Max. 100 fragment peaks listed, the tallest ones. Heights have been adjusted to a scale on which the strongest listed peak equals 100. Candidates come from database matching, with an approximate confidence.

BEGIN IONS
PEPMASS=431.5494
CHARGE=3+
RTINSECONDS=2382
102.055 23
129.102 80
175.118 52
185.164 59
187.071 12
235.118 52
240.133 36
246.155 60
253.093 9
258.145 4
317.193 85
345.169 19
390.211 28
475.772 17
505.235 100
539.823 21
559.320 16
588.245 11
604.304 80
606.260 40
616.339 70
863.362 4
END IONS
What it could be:
* HPQQDAGELAAR (confidence 99%)
Modified residues: none; Monoisotopic mass: 1291.6269 Da; Intensity explained: 49%; Cleavages seen: 8 of 11; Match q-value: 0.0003; Protein match: Histidinol-phosphate aminotransferase (hisC, Q88P86); Organism: Pseudomonas putida; Observed mass: 1291.626 Da
Fragment assignments: 317.193 y3 | 616.339 y6 | 246.155 y2 | 235.118 b2 | 175.118 y1 | 606.260 b5 | 102.055 imm E | 345.169 b3-H2O | 559.320 y5 | 187.071 int(DA) | 863.362 b8

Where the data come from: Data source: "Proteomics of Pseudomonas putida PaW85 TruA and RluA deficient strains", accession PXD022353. Origin (species): Pseudomonas putida KT2440. Digestion: trypsin. Spectra from LTQ Orbitrap XL.